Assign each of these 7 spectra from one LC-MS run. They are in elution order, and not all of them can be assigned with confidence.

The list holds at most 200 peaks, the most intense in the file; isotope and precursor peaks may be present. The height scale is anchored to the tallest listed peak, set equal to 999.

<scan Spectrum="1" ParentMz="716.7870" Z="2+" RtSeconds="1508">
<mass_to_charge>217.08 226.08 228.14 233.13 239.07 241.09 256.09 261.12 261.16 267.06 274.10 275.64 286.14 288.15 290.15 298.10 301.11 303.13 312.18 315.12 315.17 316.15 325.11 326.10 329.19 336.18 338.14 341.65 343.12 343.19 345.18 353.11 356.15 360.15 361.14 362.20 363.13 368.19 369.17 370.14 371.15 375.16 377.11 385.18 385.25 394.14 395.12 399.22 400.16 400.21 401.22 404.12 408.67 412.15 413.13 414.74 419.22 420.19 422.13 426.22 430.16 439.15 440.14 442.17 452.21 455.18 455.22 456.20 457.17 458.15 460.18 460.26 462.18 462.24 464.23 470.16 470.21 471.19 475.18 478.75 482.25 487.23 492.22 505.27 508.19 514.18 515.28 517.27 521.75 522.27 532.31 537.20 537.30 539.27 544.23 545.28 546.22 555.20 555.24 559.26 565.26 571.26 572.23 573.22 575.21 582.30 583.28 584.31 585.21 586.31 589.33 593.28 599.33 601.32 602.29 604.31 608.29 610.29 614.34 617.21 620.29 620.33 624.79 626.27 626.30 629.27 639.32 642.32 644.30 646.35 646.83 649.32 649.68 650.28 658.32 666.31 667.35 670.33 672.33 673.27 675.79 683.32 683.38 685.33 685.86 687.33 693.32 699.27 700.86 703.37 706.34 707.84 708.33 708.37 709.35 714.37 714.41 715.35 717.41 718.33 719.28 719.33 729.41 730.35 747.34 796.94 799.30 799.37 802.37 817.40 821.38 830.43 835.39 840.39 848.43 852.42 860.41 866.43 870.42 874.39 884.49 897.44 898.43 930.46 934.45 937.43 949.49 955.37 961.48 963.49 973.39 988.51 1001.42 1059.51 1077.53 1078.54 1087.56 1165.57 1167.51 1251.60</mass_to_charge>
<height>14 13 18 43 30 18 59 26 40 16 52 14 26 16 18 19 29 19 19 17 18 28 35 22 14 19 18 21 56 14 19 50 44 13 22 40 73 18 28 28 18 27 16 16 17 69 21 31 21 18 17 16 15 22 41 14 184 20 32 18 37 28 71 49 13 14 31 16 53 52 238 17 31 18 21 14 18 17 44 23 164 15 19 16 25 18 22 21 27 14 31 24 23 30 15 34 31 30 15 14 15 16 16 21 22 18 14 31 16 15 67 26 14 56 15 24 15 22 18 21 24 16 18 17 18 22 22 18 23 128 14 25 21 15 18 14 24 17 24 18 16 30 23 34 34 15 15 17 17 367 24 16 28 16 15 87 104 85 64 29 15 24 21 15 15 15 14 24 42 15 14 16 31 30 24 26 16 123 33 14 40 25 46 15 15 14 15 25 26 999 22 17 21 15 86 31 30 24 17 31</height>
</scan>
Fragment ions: 460.18 (y4), 363.13 (y3), 442.17 (y4-H2O), 286.14 (b3), 955.37 (b11-H2O), 973.39 (b11), 575.21 (y5)
Interpretation: GVEAGGSN(+0.98)GQDPPSC(+57.02) (confidence 60%)

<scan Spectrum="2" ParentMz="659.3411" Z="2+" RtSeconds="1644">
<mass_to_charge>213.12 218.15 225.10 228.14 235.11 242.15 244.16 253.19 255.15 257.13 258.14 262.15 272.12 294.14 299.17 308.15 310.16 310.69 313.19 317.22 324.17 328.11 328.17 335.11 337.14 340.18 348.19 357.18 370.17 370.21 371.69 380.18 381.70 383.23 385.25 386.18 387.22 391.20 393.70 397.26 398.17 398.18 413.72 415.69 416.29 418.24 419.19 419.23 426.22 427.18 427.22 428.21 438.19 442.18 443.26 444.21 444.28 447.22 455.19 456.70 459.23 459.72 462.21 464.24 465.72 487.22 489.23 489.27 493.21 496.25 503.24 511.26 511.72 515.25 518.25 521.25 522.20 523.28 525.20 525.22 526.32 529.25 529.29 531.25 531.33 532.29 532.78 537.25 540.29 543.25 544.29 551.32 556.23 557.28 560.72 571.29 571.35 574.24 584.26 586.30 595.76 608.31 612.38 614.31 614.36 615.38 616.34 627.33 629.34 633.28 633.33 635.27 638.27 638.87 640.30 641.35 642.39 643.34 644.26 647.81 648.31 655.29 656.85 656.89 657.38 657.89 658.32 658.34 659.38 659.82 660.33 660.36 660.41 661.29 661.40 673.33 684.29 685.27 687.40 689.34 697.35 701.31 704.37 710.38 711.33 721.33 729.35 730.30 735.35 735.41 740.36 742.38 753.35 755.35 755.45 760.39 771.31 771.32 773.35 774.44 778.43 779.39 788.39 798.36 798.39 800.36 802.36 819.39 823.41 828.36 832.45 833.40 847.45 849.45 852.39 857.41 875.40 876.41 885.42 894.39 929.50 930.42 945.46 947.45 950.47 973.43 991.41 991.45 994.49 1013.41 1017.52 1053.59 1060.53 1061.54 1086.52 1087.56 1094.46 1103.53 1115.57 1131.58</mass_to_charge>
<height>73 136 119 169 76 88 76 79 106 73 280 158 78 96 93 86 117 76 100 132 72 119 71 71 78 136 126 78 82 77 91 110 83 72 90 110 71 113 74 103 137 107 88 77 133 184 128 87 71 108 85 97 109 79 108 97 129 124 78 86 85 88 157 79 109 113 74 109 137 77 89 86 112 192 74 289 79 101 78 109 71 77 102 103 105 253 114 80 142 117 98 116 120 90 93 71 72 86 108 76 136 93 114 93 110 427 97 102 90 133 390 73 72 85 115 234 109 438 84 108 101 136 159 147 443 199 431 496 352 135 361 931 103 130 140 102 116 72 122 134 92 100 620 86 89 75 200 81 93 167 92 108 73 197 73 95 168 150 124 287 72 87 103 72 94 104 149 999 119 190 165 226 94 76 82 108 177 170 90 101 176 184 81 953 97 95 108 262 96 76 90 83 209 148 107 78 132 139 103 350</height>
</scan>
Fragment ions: 819.39 (y8), 947.45 (y9), 704.37 (y7), 633.33 (y6), 1131.58 (y11), 258.14 (b3), 532.29 (y5), 1060.53 (y10), 418.24 (y4), 930.42 (y9-NH3), 802.36 (y8-NH3), 1061.54 (y10 M+1), 465.72 (y9-NH3++), 313.19 (int. ALQ), 428.21 (int. ALQN(+0.98)), 614.31 (b6), 357.18 (int. LQN(+0.98))
Interpretation: SVALQN(+0.98)ATNSGVR (confidence 99%)
Theoretical neutral mass: 1316.6684 Da
Protein's organism: Arabidopsis thaliana

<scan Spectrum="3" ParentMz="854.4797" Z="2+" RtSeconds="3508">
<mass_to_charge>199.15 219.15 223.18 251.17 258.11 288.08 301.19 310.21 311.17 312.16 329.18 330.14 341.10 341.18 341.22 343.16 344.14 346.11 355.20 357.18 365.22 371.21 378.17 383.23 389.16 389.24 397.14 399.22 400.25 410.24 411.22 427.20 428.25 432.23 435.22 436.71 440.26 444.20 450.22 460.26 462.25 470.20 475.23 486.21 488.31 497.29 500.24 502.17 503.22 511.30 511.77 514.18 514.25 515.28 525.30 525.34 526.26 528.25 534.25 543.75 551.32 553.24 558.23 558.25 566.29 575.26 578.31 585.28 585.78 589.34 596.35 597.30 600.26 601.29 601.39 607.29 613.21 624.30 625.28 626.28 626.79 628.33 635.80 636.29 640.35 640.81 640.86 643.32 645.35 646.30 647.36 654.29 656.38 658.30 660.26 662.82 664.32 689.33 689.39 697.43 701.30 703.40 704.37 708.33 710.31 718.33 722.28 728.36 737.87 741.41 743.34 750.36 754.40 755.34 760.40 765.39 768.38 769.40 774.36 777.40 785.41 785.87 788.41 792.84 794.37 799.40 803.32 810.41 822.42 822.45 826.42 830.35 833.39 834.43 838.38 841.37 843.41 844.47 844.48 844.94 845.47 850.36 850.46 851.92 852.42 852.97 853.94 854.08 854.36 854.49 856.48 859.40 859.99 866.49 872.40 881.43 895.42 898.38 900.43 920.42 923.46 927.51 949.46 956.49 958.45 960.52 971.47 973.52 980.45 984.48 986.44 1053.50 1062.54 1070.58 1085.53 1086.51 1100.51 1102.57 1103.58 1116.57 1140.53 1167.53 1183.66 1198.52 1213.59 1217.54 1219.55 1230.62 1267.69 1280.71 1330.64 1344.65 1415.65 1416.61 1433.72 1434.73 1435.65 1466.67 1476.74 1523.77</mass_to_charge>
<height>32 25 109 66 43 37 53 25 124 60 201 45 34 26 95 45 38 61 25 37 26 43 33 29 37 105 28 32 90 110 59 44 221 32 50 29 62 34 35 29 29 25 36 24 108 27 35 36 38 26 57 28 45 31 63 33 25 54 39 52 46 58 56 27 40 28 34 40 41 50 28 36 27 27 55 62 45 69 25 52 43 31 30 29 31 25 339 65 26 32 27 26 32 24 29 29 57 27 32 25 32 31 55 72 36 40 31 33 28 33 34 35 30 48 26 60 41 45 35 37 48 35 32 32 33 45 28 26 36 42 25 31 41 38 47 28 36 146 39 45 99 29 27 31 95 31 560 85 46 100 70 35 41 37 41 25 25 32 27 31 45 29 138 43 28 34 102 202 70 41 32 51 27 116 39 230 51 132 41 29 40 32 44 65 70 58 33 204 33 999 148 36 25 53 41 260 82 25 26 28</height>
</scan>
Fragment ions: 1280.71 (y12), 640.86 (y12++), 428.25 (b4), 329.18 (b3), 311.17 (b3-H2O), 1070.58 (y10), 410.24 (b4-H2O), 400.25 (a4), 525.30 (b5), 440.26 (y4), 312.16 (b3-NH3), 411.22 (b4-NH3), 301.19 (a3), 1183.66 (y11), 866.49 (y8), 511.30 (y5)
Interpretation: QSLVPLGFLNQAPAPR (confidence 80%)

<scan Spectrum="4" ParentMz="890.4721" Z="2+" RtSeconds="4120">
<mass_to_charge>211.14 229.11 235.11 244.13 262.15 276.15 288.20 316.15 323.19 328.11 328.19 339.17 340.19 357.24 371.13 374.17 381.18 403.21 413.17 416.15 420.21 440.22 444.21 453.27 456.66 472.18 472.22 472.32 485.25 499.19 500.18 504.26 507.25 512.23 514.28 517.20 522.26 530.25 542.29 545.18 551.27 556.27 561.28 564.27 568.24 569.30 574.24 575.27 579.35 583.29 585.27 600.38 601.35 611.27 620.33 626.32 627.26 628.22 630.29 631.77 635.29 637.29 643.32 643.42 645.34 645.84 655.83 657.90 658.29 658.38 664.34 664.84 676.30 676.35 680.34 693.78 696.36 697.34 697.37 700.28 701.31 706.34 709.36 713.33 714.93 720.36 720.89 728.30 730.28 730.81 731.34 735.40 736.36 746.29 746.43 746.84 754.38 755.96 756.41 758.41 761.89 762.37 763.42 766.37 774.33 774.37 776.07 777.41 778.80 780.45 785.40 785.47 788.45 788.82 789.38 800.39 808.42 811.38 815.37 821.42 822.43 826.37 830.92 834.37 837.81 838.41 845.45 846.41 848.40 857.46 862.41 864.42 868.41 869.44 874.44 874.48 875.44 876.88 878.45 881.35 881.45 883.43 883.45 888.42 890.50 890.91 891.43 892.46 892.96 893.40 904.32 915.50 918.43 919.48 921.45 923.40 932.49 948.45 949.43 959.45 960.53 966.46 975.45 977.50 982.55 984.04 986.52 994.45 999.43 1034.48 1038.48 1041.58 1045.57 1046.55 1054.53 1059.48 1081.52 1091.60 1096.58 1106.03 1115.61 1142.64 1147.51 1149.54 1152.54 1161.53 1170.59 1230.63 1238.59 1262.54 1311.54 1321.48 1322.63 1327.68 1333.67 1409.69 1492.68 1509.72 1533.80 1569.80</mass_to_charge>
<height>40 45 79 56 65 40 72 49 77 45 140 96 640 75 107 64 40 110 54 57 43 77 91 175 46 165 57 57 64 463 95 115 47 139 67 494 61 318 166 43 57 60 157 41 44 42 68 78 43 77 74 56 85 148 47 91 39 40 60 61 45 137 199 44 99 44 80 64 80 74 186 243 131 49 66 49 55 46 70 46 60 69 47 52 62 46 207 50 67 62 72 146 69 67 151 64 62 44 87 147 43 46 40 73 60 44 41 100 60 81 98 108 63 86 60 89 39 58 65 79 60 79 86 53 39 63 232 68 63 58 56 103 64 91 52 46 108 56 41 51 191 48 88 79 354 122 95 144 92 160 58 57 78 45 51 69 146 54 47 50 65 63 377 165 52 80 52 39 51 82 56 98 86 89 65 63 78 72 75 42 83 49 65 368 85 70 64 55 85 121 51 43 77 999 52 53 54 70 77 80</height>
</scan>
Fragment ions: 1327.68 (y13), 340.19 (b3), 664.84 (y13++ M+1), 720.89 (y14++), 664.34 (y13++), 453.27 (b4), 735.40 (b7), 785.47 (y8), 785.40 (y15++), 655.83 (y13-NH3++), 1569.80 (y15), 288.20 (y2), 472.32 (y4), 600.38 (y6), 1230.63 (y12), 211.14 (b2)
Interpretation: (+26.02)-AIELPNAMENAGAALIR (confidence 40%)

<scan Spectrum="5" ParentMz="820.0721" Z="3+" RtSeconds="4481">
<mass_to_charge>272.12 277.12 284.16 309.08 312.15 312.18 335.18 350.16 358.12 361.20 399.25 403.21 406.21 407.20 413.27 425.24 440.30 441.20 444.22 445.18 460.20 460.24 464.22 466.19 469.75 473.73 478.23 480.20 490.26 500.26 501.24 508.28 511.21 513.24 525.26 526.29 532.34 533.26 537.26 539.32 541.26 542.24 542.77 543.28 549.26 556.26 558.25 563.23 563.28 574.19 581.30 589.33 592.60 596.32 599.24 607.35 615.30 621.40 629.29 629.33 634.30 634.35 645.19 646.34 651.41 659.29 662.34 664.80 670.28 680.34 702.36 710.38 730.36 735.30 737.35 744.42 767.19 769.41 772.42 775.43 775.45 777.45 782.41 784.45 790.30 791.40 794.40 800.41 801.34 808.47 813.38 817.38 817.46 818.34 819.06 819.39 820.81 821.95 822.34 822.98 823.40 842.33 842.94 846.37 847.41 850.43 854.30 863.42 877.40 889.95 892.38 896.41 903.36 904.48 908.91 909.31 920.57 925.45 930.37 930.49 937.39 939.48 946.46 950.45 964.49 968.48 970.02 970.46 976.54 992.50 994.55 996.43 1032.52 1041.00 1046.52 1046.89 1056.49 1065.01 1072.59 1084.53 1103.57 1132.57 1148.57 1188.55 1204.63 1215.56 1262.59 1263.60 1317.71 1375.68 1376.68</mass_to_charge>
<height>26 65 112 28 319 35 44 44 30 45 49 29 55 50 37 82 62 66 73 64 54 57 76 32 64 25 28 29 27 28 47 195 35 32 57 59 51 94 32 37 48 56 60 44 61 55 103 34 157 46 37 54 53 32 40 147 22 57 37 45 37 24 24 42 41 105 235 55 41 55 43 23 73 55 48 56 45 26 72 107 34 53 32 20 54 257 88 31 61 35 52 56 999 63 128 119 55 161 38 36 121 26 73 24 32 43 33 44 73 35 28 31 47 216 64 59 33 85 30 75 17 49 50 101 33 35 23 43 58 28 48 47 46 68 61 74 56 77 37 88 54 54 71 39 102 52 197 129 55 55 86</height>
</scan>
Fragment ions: 312.15 (b3), 791.40 (y7), 662.34 (y6), 904.48 (y8), 1262.59 (y11), 508.28 (b5-H2O), 563.28 (y5), 607.35 (b6-H2O), 1263.60 (y11 M+1), 284.16 (a3), 1376.68 (y12 M+1), 425.24 (b4), 1065.01 (y20-H2O++), 464.22 (y4), 730.36 (y13-NH3++), 908.91 (y17-NH3++), 526.29 (b5), 1375.68 (y12), 335.18 (y3), 850.43 (b9-H2O), 964.49 (b10-H2O)
Interpretation: (+26.02)-EGVITVADGNTLDNELEVVEGMK (confidence 85%)
Theoretical neutral mass: 2457.1945 Da

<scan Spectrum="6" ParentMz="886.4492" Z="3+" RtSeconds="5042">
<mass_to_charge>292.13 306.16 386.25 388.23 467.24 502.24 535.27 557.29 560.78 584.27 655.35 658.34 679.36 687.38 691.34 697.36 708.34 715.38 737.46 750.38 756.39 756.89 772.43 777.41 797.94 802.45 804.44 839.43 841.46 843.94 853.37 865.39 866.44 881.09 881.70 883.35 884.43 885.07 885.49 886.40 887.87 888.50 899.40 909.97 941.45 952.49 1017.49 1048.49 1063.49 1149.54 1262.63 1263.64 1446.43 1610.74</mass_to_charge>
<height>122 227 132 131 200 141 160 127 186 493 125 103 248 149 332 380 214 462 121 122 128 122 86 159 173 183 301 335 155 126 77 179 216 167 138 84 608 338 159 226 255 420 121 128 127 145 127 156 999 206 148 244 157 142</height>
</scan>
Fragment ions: 584.27 (b5), 697.36 (b6), 839.43 (b8), 691.34 (y6), 804.44 (y7), 1263.64 (y24-H2O++), 1149.54 (y10), 467.24 (y8++), 1048.49 (y9), 1262.63 (y11), 909.97 (y17++), 750.38 (b7-H2O)
Interpretation: (+42.01)-ANLQDLAALTGGEVITDELGMNLEK (confidence 35%)

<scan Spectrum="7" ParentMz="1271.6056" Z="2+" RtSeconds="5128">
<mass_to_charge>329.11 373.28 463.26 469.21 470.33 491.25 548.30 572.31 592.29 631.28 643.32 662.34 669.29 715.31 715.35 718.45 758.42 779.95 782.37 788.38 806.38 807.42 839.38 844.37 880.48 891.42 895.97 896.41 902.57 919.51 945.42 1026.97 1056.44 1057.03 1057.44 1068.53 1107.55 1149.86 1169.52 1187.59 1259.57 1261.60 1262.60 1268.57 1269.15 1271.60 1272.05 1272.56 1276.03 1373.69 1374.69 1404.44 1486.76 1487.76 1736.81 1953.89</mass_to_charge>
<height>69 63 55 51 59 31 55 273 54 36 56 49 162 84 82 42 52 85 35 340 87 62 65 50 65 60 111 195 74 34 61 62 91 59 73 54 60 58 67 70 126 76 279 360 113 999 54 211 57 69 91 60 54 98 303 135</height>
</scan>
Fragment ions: 1271.60 (precursor++), 788.38 (b7-H2O), 1736.81 (y15), 1262.60 (precursor-H2O++), 572.31 (b5-H2O), 896.41 (y8), 669.29 (y5), 1374.69 (b12 M+1), 1056.44 (y9), 806.38 (b7), 1057.44 (y9 M+1), 1373.69 (b12), 1169.52 (y10), 839.38 (y7), 463.26 (a4), 1486.76 (b13), 782.37 (y6), 491.25 (b4)
Interpretation: (+42.01)-LSFTVSEPEDLLLC(+57.02)GGLESYDR (confidence 40%)

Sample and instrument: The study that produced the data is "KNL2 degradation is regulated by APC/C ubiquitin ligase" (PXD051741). Species: Arabidopsis thaliana. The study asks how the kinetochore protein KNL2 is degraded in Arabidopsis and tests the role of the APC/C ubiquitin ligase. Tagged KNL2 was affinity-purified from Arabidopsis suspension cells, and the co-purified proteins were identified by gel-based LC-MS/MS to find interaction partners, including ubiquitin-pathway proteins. The sample: extract: IgG bead affinity purification, in-gel tryptic digest. Cleavage enzyme: trypsin. MS instrument: maXis.